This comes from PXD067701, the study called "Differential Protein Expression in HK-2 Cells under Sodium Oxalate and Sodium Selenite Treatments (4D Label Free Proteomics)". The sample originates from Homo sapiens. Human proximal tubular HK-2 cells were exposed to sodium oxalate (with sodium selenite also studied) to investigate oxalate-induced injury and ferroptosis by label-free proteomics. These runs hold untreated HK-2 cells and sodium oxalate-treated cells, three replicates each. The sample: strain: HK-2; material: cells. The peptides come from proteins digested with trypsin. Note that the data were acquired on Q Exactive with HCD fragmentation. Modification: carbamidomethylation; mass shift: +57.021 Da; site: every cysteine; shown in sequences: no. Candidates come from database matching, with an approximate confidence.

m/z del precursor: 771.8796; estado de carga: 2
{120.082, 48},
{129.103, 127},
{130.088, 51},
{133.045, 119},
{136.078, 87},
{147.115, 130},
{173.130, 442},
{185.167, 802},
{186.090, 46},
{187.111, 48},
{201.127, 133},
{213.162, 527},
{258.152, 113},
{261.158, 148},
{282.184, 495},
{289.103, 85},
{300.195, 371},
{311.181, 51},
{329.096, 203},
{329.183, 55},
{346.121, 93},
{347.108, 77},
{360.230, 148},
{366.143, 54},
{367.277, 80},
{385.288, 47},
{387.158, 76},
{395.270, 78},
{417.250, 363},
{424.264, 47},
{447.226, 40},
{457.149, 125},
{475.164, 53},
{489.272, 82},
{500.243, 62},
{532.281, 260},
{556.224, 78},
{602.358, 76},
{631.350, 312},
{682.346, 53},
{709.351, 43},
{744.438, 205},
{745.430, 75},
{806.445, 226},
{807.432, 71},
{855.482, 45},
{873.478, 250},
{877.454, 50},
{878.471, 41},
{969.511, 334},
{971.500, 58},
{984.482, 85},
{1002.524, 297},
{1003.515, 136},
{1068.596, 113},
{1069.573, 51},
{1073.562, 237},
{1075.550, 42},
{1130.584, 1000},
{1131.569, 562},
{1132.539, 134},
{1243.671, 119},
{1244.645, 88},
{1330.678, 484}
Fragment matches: [(120.082, "imm(F)"), (129.103, "y1-H2O"), (130.088, "y1-NH3"), (133.045, "imm(C(cam))"), (136.078, "imm(Y)"), (147.115, "y1"), (261.158, "y2"), (329.096, "b3-H2O"), (347.108, "b3"), (360.230, "y3"), (457.149, "b4-H2O"), (475.164, "b4"), (489.272, "y4"), (556.224, "b5-H2O"), (602.358, "y5"), (806.445, "y7"), (969.511, "y8"), (1068.596, "y9")]
Peptide: EGCQVYGFLEVNK - confident, 99%
Chemical formula: C68H103N17O22S; Monoisotopic mass: 1541.7184 Da; Explained intensity: 20%; Bond coverage: 9 of 12; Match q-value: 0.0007; Protein: Endoplasmic reticulum-Golgi intermediate compartment protein 3 (ERGIC3, Q9Y282); Position in protein: 197-209; Taxon: Homo sapiens; Precursor neutral mass: 1541.745 Da; Termini: one end was not made by the enzyme; Residues the ladder does not order: E1-C3, G7-F8